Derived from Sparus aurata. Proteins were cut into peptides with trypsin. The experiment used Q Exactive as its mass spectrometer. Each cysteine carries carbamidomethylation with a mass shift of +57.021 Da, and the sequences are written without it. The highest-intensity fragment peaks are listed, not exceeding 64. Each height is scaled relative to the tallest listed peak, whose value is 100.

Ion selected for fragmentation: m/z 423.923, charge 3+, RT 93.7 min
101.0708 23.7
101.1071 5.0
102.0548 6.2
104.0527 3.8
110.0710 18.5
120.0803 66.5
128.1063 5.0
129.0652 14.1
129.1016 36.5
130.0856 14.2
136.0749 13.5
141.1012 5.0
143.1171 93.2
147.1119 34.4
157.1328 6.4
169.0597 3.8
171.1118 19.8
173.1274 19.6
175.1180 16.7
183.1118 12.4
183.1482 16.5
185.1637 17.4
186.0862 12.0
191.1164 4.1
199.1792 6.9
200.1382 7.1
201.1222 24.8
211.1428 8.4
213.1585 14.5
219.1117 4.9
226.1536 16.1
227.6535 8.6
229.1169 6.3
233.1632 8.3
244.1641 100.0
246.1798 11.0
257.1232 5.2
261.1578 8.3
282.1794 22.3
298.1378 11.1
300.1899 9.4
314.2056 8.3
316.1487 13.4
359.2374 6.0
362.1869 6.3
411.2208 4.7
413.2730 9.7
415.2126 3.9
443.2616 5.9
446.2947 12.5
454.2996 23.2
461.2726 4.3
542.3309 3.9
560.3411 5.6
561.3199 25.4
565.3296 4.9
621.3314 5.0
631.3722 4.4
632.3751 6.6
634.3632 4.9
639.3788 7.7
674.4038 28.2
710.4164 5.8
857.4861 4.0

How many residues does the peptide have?
12 amino acid residues.

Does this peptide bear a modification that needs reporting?
None to report.

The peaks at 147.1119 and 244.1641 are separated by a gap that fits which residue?
Delta = 97.0522; match: proline (P) (residue mass 97.0528).

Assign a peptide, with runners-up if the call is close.
1) VTVLFAGQPIPK - 0.99

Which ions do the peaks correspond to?
101.07 (immonium Q); 101.11 (immonium K); 120.08 (immonium F); 129.07 (int AG); 129.10 (y1-18); 130.09 (y1-17); 147.11 (y1); 173.13 (a2); 183.11 (b2-18); 183.15 (int PI-28); 185.16 (int VL-28); 186.09 (int GQ); 191.12 (int FA-28); 201.12 (b2); 211.14 (int PI); 213.16 (int VL); 219.11 (int FA); 226.15 (y2-18); 227.65 (y4^2+); 233.16 (int LF-28); 244.16 (y2); 257.12 (int AGQ); 261.16 (int LF); 282.18 (b3-18); 300.19 (b3); 314.21 (int TVL); 413.27 (b4); 454.30 (y4); 461.27 (int TVLF); 542.33 (b5-18); 560.34 (b5); 565.33 (y5-17); 631.37 (b6); 639.38 (y6); 710.42 (y7); 857.49 (y8)

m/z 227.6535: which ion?
The peak at m/z 227.6535 is the ion y4^2+, which here means the last 4 residues (PIPK), charge 2+.